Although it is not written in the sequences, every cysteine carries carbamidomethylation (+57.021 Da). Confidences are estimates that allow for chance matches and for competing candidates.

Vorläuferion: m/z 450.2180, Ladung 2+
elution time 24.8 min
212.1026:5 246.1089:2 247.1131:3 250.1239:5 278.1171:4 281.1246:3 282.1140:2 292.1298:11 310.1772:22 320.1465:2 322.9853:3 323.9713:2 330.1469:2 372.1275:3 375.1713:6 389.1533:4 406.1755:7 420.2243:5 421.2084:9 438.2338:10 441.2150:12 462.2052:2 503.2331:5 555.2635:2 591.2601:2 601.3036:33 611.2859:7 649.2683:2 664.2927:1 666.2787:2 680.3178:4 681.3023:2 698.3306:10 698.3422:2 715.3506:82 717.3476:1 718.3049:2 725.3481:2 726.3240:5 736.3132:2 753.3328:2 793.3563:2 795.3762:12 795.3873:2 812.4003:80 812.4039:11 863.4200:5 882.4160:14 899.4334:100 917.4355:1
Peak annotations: internal-NY = 278.1171, b3-H2O+ = 281.1246, b3-NH3+ = 282.1140, internal-YQ = 292.1298, y2+ = 310.1772, internal-PNY = 375.1713, internal-NYQ = 406.1755, y3-NH3+ = 421.2084, y3+ = 438.2338, precursor-H2O++ = 441.2150, b4+ = 462.2052, internal-PNYQ = 503.2331, y4+ = 601.3036, y5-NH3+ = 698.3306, y5+ = 715.3506, b6-NH3+ = 736.3132, b6+ = 753.3328, y6-NH3+ = 795.3762, y6+ = 812.4003, precursor+ = 899.4334
Sequence: SPNYQYK
Match probability: 0.99
PTMs: none
Molecular formula: C41H58N10O13
Precursor error: +3.3 ppm
Backbone bonds with an ion: 6 of 6
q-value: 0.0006

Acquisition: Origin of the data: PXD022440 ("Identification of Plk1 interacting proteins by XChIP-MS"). The sample comes from Xenopus laevis. Sample conditions: material: chromatin immunoprecipitate from sperm nuclei replicated in egg extract; extract: formaldehyde cross-linked chromatin immunoprecipitation, in-gel tryptic digest. The proteins were cleaved with trypsin. The data come from TripleTOF 4600.